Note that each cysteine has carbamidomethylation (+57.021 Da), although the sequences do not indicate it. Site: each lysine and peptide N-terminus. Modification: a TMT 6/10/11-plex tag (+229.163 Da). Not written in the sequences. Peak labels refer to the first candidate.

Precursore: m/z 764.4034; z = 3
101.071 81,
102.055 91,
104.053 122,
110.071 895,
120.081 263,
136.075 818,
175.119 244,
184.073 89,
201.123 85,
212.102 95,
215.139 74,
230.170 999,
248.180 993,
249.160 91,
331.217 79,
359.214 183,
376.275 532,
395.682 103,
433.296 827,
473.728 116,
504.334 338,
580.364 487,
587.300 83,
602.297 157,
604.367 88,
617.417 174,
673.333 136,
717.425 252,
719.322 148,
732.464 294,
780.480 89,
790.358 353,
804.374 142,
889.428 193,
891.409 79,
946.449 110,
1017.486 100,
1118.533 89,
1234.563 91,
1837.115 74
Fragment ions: 376.275 = y_1 +K, 433.296 = y_2 +G, 580.364 = y_3 +F, 717.425 = y_4 +H, 359.214 = b_1 +E, 719.322 = b_4 +ACE, 790.358 = b_5 +A, 889.428 = b_6 +V, 946.449 = b_7 +G, 1017.486 = b_8 +A, 1118.533 = b_9 +T, 331.217 = a_1, 215.139 = internal TL, 102.055 = Imm-E, 110.071 = Imm-H, 120.081 = Imm-F, 230.170 = tag ion
Sequence: EACEAVGATLETLHFGK (strong, 90%)
Theoretical neutral mass: 2290.2033 Da | Share of listed intensity explained: 55% | Bond coverage: 11 of 16 | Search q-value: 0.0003

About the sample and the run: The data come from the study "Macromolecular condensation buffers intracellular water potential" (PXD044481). Organism(s): Mus musculus. Conditions of this sample: material: primary lung fibroblasts; tmt channels: control, hypoosmotic, hyperosmotic, low temperature, high temperature (duplicates) mixed in one run. Protease used: trypsin. Run on Q Exactive, fragmented with HCD.